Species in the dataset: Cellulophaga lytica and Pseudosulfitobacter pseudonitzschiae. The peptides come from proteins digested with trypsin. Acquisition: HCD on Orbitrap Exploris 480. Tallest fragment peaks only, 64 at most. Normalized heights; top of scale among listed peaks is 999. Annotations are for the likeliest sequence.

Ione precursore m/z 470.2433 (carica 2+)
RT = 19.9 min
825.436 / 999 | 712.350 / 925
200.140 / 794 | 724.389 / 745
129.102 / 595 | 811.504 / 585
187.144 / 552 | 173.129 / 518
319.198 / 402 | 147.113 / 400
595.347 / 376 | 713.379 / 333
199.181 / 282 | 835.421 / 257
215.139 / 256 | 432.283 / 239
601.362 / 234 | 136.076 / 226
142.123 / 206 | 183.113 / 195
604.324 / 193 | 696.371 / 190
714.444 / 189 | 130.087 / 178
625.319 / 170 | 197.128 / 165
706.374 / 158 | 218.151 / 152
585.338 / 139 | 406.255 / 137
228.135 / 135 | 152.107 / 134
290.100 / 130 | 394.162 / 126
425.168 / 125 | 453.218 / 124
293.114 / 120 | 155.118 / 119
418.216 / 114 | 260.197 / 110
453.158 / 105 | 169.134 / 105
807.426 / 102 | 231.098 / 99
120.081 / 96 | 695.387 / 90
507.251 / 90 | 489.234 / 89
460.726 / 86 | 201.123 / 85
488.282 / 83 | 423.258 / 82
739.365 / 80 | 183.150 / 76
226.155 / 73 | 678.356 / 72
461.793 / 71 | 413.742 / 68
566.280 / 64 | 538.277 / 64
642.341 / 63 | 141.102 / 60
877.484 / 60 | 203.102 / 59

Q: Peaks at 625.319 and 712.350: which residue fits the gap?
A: The two peaks differ by 87.031; this matches serine (S), residue mass 87.032.

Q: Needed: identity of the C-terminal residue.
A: Lysine, written K.

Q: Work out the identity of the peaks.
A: 147.113 (y_1); 260.197 (y_2); 423.258 (y_3); 625.319 (y_5); 712.350 (y_6); 825.436 (y_7); 228.135 (b_2); 129.102 (y_1-H2O); 130.087 (y_1-NH3); 807.426 (y_7-H2O); 200.140 (a_2); 290.100 (internal-SSD); 453.158 (internal-SSDY); 136.076 (Y immonium)

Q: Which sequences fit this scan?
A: NLSSDYIK
Probability: 99%
Probable second peptide in the scan: LTEYLTAK, 2+, precursor 469.76. Ions: 215.139 (b_2); 218.151 (y_2); 319.198 (y_3); 432.283 (y_4); 595.347 (y_5); 724.389 (y_6)